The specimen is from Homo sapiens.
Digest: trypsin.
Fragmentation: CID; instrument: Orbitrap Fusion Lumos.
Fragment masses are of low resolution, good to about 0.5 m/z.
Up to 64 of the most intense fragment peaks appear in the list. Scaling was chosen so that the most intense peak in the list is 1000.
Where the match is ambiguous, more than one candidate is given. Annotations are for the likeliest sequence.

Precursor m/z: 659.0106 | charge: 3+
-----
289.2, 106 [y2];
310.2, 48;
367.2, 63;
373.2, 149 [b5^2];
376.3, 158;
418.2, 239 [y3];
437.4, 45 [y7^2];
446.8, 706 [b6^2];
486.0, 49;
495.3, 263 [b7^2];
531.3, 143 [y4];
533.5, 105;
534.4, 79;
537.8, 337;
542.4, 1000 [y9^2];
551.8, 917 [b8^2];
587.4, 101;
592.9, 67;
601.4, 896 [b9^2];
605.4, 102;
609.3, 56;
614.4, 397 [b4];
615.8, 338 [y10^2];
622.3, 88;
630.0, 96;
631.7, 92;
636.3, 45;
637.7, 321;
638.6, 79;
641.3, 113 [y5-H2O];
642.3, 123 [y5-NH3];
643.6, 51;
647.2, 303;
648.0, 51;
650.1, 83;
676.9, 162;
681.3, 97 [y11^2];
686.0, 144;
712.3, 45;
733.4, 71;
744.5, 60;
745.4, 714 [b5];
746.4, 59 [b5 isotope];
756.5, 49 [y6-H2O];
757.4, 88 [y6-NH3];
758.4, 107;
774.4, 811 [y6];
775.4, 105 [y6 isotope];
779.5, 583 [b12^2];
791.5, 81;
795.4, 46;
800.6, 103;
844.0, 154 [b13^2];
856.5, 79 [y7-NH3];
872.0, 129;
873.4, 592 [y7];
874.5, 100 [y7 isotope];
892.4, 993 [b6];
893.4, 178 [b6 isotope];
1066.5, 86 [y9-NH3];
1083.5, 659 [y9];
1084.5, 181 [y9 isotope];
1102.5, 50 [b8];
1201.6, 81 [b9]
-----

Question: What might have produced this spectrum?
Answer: [TMT6plex]-AEALMM[Oxidation]PLVDQLENR (99%)

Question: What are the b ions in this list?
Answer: b4, b5, b6, b7, b8, b9, b12 and b13.